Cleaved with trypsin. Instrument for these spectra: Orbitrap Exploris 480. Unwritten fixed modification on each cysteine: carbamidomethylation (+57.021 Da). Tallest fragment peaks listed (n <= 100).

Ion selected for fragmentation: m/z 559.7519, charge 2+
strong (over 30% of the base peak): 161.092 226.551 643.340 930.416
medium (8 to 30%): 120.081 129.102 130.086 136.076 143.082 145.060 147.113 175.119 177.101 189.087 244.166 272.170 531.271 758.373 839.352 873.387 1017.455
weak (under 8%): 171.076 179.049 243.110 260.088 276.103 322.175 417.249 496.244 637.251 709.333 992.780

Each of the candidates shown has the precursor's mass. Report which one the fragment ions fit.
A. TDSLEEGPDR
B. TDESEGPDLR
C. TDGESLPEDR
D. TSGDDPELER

Option D.

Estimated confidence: 99%
Fragment annotation: 145.060 internal SG, 161.092 a2+, 171.076 b2-H2O+, 175.119 y1+, 189.087 b2+, 260.088 internal SGD, 322.175 y5++, 417.249 y3+, 643.340 y5+, 758.373 y6+, 873.387 y7+, 930.416 y8+, 1017.455 y9+